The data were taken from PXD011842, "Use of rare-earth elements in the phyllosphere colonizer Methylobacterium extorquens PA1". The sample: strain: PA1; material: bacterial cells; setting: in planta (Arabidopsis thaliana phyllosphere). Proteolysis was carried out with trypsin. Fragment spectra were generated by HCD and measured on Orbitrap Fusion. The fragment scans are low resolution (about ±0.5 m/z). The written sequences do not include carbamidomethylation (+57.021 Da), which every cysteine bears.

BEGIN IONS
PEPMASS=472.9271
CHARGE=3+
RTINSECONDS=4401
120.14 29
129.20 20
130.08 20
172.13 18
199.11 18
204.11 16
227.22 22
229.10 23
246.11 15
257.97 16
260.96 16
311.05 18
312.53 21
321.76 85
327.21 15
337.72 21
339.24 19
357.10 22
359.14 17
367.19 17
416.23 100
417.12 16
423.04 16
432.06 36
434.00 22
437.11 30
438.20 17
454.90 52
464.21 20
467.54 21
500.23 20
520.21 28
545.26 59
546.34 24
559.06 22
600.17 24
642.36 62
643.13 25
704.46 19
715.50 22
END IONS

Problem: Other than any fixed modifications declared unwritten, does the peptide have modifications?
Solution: None to report.

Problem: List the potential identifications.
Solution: FVCLLAAPEGIAR
Confidence in the match: 99%
Alternatives: nothing close

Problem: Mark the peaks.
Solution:
246.11 → y(2)
359.14 → y(3)
416.23 → y(4)
545.26 → y(5)
642.36 → y(6)
321.76 → y(6) 2+
357.10 → y(7) 2+
520.21 → b(4)
704.46 → b(6)
437.11 → b(8) 2+
229.10 → b(2)-H2O or y(2)-NH3
120.14 → imm F
417.12 → y(4) 13C
546.34 → y(5) 13C

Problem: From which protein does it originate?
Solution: Uracil phosphoribosyltransferase (upp, A0A1S1P807), residues 164 to 176.

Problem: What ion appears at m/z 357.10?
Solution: It is y(7) 2+ at m/z 357.10: the last 7 residues (APEGIAR), charge 2+.